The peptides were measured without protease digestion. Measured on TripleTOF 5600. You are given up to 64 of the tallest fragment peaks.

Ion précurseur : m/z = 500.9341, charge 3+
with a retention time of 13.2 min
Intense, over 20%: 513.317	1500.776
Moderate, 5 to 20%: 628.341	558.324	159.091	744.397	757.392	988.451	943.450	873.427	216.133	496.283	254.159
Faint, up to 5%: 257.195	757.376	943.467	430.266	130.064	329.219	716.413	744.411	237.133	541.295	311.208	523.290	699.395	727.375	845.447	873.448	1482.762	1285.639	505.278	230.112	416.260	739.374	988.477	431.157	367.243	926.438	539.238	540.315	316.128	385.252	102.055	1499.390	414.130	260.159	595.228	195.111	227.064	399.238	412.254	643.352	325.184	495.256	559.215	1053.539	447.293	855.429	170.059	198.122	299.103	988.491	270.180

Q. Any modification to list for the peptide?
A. No reportable modification.

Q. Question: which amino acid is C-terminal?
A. Glutamine, written Q.

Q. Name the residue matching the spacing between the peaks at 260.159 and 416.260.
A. Peak-to-peak difference 156.101; matches arginine (R), residue mass 156.101.

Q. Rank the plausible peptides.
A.
1. SKITQWEDPRLQ [99%]

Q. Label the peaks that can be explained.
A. [(260.159, "y2 +LQ"), (416.260, "y3 +R"), (513.317, "y4 +P"), (628.341, "y5 +D"), (757.376, "y6 +E"), (943.467, "y7 +W"), (1285.639, "y10 +ITQ"), (216.133, "b2 +SK"), (329.219, "b3 +I"), (430.266, "b4 +T"), (558.324, "b5 +Q"), (744.397, "b6 +W"), (873.448, "b7 +E"), (988.477, "b8 +D"), (399.238, "y3-NH3"), (496.283, "y4-NH3"), (739.374, "y6-H2O"), (926.438, "y7-NH3"), (1053.539, "y8-H2O"), (198.122, "b2-H2O"), (311.208, "b3-H2O"), (412.254, "b4-H2O"), (540.315, "b5-H2O"), (541.295, "b5-NH3"), (727.375, "b6-NH3"), (855.429, "b7-H2O"), (716.413, "a6"), (845.447, "a7"), (495.256, "prec-NH3^3"), (1500.776, "prec"), (230.112, "int. TQ"), (254.159, "int. PR"), (316.128, "int. WE"), (367.243, "int. PRL"), (431.157, "int. WED"), (559.215, "int. QWED"), (102.055, "immonium E"), (159.091, "immonium W")]

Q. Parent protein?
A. E3 ubiquitin-protein ligase NEDD4-like (NEDD4L, Q96PU5), residues 571 to 582.

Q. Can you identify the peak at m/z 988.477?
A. Ion b8 is the peak at m/z 988.477: the first 8 residues (SKITQWED), charge 1+.

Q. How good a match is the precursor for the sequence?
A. Theoretical m/z 500.9317; mass error +4.8 ppm.